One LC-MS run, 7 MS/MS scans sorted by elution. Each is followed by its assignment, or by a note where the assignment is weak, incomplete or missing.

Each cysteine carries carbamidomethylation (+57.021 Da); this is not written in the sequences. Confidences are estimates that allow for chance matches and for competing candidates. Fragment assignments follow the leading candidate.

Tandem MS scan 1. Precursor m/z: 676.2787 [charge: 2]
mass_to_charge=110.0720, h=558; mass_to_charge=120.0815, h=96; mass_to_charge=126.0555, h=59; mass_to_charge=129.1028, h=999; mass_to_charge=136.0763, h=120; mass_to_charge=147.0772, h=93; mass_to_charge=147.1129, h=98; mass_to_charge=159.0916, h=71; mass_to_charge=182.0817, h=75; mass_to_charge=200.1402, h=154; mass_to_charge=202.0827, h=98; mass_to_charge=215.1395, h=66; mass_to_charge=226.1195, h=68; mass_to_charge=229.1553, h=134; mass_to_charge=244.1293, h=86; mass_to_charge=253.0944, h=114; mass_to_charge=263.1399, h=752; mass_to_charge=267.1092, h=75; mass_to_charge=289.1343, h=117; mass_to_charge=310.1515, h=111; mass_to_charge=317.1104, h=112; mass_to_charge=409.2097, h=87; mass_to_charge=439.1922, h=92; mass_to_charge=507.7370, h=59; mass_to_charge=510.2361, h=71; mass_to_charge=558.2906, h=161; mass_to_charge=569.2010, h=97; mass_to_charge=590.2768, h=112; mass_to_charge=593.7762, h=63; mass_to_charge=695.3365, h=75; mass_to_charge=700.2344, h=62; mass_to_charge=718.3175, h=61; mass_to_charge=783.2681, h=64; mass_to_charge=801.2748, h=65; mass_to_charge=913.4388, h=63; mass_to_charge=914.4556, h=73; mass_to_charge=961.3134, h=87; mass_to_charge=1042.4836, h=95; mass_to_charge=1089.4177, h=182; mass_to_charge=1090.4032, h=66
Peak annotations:
129.1028 → y(1)-H2O
558.2906 → y(5)
317.1104 → b(3)
147.1129 → y(1)
202.0827 → b(2)
159.0916 → W immonium
718.3175 → y(6)
First choice: SNDWECPGEQK at M+2 (80%)

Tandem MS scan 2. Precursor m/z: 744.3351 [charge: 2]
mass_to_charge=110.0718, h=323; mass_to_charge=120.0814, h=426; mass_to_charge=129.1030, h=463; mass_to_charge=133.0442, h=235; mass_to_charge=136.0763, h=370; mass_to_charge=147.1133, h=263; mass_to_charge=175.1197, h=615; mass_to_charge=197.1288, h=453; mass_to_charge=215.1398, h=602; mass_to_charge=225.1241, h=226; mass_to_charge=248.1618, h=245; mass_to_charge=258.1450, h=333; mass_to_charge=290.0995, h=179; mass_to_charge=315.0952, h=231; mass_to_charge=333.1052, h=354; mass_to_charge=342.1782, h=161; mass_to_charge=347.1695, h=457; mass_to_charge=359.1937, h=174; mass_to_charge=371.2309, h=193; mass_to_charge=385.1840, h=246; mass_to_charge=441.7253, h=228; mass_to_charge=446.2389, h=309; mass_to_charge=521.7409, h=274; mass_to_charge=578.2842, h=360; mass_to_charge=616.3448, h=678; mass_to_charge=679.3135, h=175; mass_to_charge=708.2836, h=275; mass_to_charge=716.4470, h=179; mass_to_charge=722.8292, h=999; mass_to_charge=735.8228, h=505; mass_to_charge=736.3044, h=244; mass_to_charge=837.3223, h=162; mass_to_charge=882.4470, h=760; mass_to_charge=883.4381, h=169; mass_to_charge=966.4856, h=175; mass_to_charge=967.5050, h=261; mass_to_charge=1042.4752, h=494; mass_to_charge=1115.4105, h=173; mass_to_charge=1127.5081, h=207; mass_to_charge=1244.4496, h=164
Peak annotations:
882.4470 → y(8)
616.3448 → y(6)
175.1197 → y(1)
735.8228 → precursor-NH3^2
1042.4752 → y(9)
347.1695 → y(3)
578.2842 → y(10)^2
333.1052 → b(3)
110.0718 → H immonium
446.2389 → y(4)
521.7409 → y(9)^2
133.0442 → C(cam) immonium
315.0952 → b(3)-H2O
441.7253 → y(8)^2
679.3135 → y(12)^2
First choice: (carb)-SSDLCHEGIVGDR (85%)
Monoisotopic mass: 1486.6471 Da; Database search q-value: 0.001

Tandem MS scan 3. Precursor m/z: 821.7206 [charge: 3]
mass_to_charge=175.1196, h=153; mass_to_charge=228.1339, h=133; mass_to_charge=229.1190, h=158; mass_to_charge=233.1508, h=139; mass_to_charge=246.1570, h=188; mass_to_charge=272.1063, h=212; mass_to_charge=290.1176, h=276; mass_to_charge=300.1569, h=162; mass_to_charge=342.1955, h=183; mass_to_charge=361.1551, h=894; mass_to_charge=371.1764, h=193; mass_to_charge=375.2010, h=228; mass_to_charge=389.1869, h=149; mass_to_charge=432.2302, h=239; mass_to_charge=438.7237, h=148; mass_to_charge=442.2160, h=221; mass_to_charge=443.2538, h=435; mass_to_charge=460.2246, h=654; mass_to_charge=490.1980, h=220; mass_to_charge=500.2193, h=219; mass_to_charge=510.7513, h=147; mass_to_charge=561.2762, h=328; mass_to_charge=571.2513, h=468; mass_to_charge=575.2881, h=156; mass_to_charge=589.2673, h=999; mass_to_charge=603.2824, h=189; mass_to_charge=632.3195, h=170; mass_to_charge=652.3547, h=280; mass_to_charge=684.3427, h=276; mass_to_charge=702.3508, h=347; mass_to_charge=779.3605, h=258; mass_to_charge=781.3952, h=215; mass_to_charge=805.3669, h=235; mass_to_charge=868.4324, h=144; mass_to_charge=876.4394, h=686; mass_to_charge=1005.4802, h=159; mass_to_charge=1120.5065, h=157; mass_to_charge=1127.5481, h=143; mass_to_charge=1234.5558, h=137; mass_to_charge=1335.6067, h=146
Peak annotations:
876.4394 → y(7)
561.2762 → y(4)
652.3547 → b(6)
375.2010 → y(3)
781.3952 → b(7)
246.1570 → y(2)
632.3195 → y(5)
1005.4802 → y(8)
1120.5065 → y(9)
175.1196 → y(1)
438.7237 → y(7)^2
1335.6067 → y(11)
868.4324 → b(8)
1127.5481 → b(11)
1234.5558 → y(10)
First choice: RANPNVESSTATNDEPFAWEAR at M+1 (99%)
Monoisotopic mass: 2461.1258 Da; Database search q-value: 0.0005

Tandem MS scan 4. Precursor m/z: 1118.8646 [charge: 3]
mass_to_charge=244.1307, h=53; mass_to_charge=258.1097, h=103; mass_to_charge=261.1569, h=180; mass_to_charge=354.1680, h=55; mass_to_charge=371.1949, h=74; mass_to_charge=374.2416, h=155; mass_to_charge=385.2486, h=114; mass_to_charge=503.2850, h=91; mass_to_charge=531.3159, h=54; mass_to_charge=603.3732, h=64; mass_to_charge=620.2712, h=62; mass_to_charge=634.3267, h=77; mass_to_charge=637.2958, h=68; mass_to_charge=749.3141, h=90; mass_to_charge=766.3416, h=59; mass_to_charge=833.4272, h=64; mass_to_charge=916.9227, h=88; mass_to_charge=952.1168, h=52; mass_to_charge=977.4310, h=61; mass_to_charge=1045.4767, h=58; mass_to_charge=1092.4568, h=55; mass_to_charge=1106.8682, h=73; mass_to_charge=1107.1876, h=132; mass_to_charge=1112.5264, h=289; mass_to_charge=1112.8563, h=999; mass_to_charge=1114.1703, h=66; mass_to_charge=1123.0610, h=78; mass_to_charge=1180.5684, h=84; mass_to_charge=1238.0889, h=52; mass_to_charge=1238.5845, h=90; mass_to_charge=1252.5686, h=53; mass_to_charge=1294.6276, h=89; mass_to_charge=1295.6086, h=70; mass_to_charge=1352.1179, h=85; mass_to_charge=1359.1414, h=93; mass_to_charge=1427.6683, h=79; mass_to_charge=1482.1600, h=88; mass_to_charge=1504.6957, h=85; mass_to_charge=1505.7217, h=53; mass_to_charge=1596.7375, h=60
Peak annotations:
1112.8563 → precursor-NH3^3
1112.5264 → precursor-H2O^3
261.1569 → y(2)
374.2416 → y(3)
258.1097 → b(2)
1359.1414 → y(24)^2
503.2850 → y(4)
749.3141 → b(6)-NH3
1238.5845 → y(22)^2 isotope
1294.6276 → y(23)^2
1482.1600 → b(26)-NH3^2
916.9227 → b(15)-NH3^2
1352.1179 → b(24)-NH3^2
1504.6957 → y(14)
1180.5684 → y(21)^2
1427.6683 → y(25)^2
1123.0610 → y(20)^2
634.3267 → y(5)
371.1949 → b(3)
637.2958 → b(5)
833.4272 → y(7)
620.2712 → b(5)-NH3
977.4310 → b(8)-NH3
766.3416 → b(6)
1045.4767 → b(17)-NH3^2
354.1680 → b(3)-NH3
1092.4568 → b(9)-NH3
244.1307 → y(2)-NH3
1252.5686 → b(22)-NH3^2
1238.0889 → y(22)^2
First choice: QELEHELDDLNERLDEQGGATQAQMELNK at M+1 (99%)
Monoisotopic mass: 3352.5477 Da; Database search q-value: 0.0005

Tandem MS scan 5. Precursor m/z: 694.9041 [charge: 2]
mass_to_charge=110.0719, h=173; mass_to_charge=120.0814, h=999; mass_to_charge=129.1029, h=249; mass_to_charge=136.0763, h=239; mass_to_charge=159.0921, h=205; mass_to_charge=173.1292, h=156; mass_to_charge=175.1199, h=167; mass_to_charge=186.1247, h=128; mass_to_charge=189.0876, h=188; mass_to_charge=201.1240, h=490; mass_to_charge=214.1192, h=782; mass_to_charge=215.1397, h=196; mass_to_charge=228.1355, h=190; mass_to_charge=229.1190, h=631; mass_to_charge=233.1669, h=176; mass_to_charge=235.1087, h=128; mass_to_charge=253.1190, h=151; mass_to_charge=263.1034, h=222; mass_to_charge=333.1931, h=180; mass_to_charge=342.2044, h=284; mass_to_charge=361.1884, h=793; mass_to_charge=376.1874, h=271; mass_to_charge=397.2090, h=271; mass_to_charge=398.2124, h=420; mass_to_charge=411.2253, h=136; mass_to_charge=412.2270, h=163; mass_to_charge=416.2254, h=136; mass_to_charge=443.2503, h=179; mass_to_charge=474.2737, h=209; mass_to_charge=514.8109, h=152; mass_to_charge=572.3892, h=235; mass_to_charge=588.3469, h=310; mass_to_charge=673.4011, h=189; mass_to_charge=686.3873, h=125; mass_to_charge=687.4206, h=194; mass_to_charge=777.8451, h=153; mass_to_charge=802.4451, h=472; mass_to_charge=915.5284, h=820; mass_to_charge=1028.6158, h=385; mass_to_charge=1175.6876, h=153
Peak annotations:
120.0814 → F immonium
915.5284 → y(8)
361.1884 → b(3)
214.1192 → b(2)
229.1190 → internal ID
201.1240 → internal ID-CO
802.4451 → y(7)
1028.6158 → y(9)
588.3469 → y(10)^2
342.2044 → internal IID
572.3892 → y(5)
474.2737 → b(4)
687.4206 → y(6)
333.1931 → a(3)
175.1199 → y(1)
1175.6876 → y(10)
514.8109 → y(9)^2
186.1247 → a(2)
686.3873 → precursor-NH3^2
First choice: (carb)-GLFIIDDKGVLR (75%)

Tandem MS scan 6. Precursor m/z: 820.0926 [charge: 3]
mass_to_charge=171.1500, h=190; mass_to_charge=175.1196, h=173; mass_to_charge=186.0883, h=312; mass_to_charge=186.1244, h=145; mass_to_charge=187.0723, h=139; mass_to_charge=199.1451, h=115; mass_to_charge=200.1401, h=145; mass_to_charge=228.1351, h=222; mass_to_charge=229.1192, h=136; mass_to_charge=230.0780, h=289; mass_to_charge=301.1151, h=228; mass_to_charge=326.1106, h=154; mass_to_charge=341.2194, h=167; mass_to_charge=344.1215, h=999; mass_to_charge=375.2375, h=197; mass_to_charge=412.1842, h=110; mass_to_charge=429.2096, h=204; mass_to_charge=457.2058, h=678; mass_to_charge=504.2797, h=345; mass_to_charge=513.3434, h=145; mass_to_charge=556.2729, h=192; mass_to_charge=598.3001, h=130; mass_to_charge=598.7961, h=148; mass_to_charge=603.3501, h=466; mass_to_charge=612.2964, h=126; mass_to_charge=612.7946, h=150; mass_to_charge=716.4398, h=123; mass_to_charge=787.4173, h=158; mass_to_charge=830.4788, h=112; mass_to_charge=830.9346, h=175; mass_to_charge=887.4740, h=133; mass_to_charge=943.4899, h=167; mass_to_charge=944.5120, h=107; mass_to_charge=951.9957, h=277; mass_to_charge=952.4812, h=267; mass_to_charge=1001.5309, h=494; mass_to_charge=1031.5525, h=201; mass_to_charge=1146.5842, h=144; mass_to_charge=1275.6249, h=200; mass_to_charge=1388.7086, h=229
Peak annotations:
344.1215 → b(3)
457.2058 → b(4)
1001.5309 → y(18)^2
603.3501 → y(5)
504.2797 → y(4)
186.0883 → internal AN
230.0780 → b(2)
951.9957 → y(17)^2
1388.7086 → y(12)
228.1351 → internal NI
429.2096 → a(4)
1031.5525 → y(9)
1275.6249 → y(11)
375.2375 → y(3)
556.2729 → b(5)
830.9346 → y(15)^2
175.1196 → y(1)
943.4899 → y(17)-NH3^2
787.4173 → y(14)^2
326.1106 → b(3)-H2O
186.1244 → internal GK
200.1401 → internal NI-CO
1146.5842 → y(10)
229.1192 → internal VE
887.4740 → y(16)^2
716.4398 → y(6)
830.4788 → y(7)
944.5120 → y(8)
First choice: (carb)-DANIVELSGKLEDSNNLVESLR (90%)
Monoisotopic mass: 2457.2347 Da; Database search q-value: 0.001

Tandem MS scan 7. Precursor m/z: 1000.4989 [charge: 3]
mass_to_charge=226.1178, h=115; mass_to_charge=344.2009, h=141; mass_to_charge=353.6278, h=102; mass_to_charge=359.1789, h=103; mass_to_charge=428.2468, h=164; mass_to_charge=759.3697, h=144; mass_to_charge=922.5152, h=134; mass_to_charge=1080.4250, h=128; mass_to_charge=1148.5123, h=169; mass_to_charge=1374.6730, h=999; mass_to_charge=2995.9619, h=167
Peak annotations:
1374.6730 → y(12)
1148.5123 → b(10)
428.2468 → y(4)
759.3697 → b(7)
359.1789 → b(3)
First choice: QMVVSDVMEEFLTIPAYEVLCNPSPK at M+3 (60%)

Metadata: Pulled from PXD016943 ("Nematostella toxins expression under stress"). Organism(s): Nematostella vectensis. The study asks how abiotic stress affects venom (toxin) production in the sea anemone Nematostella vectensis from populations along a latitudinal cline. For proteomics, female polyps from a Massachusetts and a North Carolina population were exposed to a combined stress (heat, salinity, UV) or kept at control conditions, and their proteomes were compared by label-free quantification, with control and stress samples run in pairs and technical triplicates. The sample: material: whole polyps (3 females pooled); strain: North Carolina population; treatment: control (20 °C, normal conditions). The protease used was trypsin. The measurements used Q Exactive as the mass spectrometer and HCD for fragmentation.